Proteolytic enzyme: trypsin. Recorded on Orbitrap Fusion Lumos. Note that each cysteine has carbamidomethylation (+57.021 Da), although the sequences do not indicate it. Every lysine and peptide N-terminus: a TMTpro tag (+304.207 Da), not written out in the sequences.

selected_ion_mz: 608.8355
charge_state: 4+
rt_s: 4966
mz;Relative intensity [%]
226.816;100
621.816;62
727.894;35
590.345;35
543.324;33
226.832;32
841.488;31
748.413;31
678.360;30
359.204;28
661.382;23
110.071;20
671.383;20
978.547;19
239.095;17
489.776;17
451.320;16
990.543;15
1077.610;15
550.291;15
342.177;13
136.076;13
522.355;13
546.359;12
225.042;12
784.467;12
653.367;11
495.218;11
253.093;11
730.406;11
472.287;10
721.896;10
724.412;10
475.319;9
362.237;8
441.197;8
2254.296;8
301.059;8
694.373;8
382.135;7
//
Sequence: GLDASIEHDIVHGLQALPSR
ID confidence: firm
Calculated mass: 2431.3144 Da | Matched intensity: 68% | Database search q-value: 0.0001 | Order not shown by the fragments: I6-E7, P18-R20
What each peak is: {"b9++": 621.816, "b11++": 727.894, "b3": 590.345, "y5": 543.324, "y8": 841.488, "b5": 748.413, "b10++": 678.360, "y3": 359.204, "b4": 661.382, "H immonium": 110.071, "y6": 671.383, "y9": 978.547, "y9++": 489.776, "b7": 990.543, "y10": 1077.610, "b13+++": 550.291, "y3-NH3": 342.177, "y7": 784.467, "y12++": 653.367, "int IEHD": 495.218, "int HD": 253.093, "b5-H2O": 730.406, "y4": 472.287, "y13++": 721.896, "b2": 475.319, "b1": 362.237, "int EHD": 382.135}